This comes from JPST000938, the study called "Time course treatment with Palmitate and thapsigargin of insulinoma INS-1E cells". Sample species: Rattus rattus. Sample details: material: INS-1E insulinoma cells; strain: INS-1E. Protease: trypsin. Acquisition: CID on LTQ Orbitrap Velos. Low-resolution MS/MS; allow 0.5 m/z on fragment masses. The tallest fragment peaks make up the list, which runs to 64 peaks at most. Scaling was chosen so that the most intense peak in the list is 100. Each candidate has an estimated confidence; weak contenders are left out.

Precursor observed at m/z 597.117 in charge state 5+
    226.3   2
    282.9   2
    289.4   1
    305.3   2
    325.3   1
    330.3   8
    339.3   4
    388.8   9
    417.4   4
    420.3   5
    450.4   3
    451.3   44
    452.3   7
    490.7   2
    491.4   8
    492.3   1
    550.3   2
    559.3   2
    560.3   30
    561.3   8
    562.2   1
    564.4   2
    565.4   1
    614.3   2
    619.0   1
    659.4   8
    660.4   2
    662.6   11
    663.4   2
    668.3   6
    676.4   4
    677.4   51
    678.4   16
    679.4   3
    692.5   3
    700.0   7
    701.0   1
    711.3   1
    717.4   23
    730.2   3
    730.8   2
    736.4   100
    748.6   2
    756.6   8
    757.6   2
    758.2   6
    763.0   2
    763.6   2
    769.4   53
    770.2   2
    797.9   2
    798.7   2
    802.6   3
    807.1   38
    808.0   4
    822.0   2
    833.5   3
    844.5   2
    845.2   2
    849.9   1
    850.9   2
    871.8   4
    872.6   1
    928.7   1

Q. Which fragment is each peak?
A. y(1) +K[+304.2054] at 451.3 | y(2) 2+ +L at 282.9 | y(9) 2+ at 662.6 | y(15) 3+ at 717.4 | y(17) 3+ +VG at 769.4 | b(1) +[+304.2054]-D at 420.3 | b(2) +A at 491.4 | b(4) +SV at 677.4 | b(5) 2+ +V at 388.8 | b(6) +G at 833.5 | b(10) 2+ at 700.0 | b(11) 2+ +L at 756.6 | b(19) 3+ at 807.1 | b(3)-H2O at 560.3 | b(4)-H2O at 659.4 | a(3) at 550.3 | y(1) isotope at 452.3 | b(2) isotope at 492.3 | b(3)-H2O isotope at 561.3 | b(4)-H2O isotope at 660.4 | b(4) isotope at 678.4

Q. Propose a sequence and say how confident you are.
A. [+304.2054]-DASVVGFFRDLFSDGHSEFLK[+304.2054] (0.99)